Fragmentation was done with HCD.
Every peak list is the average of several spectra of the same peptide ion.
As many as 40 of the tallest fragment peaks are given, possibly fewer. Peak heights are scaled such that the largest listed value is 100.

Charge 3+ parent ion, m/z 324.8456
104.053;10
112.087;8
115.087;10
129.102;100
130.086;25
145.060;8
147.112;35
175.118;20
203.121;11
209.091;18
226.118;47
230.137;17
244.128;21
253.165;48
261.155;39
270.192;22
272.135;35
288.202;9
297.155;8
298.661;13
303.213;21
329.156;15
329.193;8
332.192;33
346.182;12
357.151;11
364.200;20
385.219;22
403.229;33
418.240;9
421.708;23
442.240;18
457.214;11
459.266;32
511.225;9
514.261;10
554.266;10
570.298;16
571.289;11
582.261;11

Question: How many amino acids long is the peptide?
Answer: Peptide length = 9 residues.

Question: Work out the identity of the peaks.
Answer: y1 +K (147.112) | y2 +N (261.155) | y3 +A (332.192) | y4 +A (403.229) | b2 +IR (270.192) | b3 +N[Deamidated] (385.219) | b4 +G (442.240) | b5 +Q (570.298) | y1-H2O (129.102) | y1-NH3 (130.086) | y2-NH3 (244.128) | y5-NH3 (514.261) | y8-NH3++ (421.708) | b2-NH3 (253.165) | int. RN[Deamidated] (272.135) | int. RN[Deamidated]G (329.156) | int. RN[Deamidated]GQ (457.214) | imm(R-NH3) (112.087)

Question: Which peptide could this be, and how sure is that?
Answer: IRN[Deamidated]GQAANK, strong or IRNGQ[Deamidated]AANK, very weak
Localization is not certain.

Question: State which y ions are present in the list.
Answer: y1, y2, y3 and y4.

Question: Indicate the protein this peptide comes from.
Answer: Small ribosomal subunit protein uS8 (rpsH, P0A7W7), residues 14 to 22.

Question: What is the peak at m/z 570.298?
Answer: Assignment for m/z 570.298: b5, i.e. the first 5 residues (IRNGQ), charge 1+.